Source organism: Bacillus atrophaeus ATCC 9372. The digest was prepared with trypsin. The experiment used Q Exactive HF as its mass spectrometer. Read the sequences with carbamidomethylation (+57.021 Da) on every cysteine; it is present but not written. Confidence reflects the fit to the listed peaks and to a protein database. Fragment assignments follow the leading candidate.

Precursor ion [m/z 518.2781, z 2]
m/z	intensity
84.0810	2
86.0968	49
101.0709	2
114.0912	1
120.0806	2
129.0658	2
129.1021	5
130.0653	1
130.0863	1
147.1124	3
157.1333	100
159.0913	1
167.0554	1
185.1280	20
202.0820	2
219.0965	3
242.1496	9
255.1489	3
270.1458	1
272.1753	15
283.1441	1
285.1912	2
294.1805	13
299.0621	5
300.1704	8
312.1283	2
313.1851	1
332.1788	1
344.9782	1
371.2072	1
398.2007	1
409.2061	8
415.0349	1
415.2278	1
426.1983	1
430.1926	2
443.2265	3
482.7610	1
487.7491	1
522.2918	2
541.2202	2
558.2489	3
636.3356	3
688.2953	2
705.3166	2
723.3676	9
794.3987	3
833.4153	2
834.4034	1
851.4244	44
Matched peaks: [(147.11, "y1 +K"), (294.18, "y2 +F"), (409.21, "y3 +D"), (522.29, "y4 +L"), (636.34, "y5 +N"), (723.37, "y6 +S"), (794.40, "y7 +A"), (851.42, "y8 +G"), (482.76, "y9++ +I"), (185.13, "b2 +AI"), (242.15, "b3 +G"), (313.19, "b4 +A"), (129.10, "y1-H2O"), (130.09, "y1-NH3"), (833.42, "y8-H2O"), (834.40, "y8-NH3"), (157.13, "a2"), (285.19, "a4"), (101.07, "internal GA-CO"), (129.07, "internal GA"), (202.08, "internal SN"), (430.19, "internal SNLD"), (84.08, "K-NH3 immonium"), (86.10, "L/I immonium"), (120.08, "F immonium")]
Sequence: AIGASNLDFK
Certainty: almost certain
Other candidates: nothing close
Mods: none
Chemical formula: C46H74N12O15
Monoisotopic mass: 1034.5397 Da
Precursor error: +1.9 ppm
Explained intensity: 82%
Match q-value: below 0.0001
Species: Bacillus atrophaeus
Precursor neutral mass: 1034.542 Da
Residues the ladder does not order: none